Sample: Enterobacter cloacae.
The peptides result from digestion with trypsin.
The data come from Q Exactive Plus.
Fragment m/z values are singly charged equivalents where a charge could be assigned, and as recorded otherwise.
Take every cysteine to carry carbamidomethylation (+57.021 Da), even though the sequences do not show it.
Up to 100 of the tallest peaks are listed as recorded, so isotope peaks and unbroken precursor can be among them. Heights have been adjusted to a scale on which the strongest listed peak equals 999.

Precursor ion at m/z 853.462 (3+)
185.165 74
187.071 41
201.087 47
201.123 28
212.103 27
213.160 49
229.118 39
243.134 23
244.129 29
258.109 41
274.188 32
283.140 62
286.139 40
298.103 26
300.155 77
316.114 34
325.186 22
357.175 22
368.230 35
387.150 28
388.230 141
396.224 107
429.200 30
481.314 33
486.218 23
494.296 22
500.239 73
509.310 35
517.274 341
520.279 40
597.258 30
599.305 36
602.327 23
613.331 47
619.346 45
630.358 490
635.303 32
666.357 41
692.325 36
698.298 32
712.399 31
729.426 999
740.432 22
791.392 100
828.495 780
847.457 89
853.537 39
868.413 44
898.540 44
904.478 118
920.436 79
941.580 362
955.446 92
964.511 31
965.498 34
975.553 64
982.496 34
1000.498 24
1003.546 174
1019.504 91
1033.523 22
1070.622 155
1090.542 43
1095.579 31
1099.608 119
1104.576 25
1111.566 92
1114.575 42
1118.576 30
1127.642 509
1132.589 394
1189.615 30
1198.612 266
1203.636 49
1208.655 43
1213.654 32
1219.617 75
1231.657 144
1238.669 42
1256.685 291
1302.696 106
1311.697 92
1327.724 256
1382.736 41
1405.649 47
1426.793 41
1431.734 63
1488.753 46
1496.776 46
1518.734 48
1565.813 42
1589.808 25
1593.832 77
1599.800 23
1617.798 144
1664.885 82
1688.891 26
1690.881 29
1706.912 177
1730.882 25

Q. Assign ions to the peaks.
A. 185.165 is a2 | 187.071 is internal-EG | 201.087 is internal-AE | 201.123 is internal-LD-CO | 213.160 is b2 | 229.118 is internal-LD | 243.134 is internal-EL | 244.129 is internal-KD | 258.109 is internal-AEG | 274.188 is y2 | 286.139 is internal-LDG | 298.103 is internal-EGE-H2O | 300.155 is internal-EVA | 316.114 is internal-EGE | 357.175 is internal-LEN | 387.150 is internal-AEGE | 388.230 is y3 | 429.200 is internal-EVAE | 517.274 is y4 | 520.279 is internal-KDYL | 613.331 is y5-NH3 | 619.346 is b5 | 630.358 is y5 | 712.399 is y6-NH3 | 729.426 is y6 | 828.495 is y7 | 847.457 is b7 | 904.478 is b8 | 941.580 is y8 | 975.553 is a9 | 1003.546 is b9 | 1070.622 is y9 | 1114.575 is b10-H2O | 1127.642 is y10 | 1132.589 is b10 | 1213.654 is b11-H2O | 1231.657 is b11 | 1238.669 is y11-H2O | 1256.685 is y11 | 1302.696 is b12 | 1327.724 is y12 | 1426.793 is y13 | 1431.734 is b13 | 1488.753 is b14 | 1589.808 is a15 | 1599.800 is b15-H2O | 1617.798 is b15 | 1730.882 is b16

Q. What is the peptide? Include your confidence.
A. LVKDYLDGVEVAEGELVVLENVR, probability 99%

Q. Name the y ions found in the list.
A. y2, y3, y4, y5, y6, y7, y8, y9, y10, y11, y12 and y13.

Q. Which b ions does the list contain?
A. b2, b5, b7, b8, b9, b10, b11, b12, b13, b14, b15 and b16.

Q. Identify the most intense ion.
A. The peak at m/z 729.426 belongs to y6, i.e. the last 6 residues (VLENVR), charge 1+.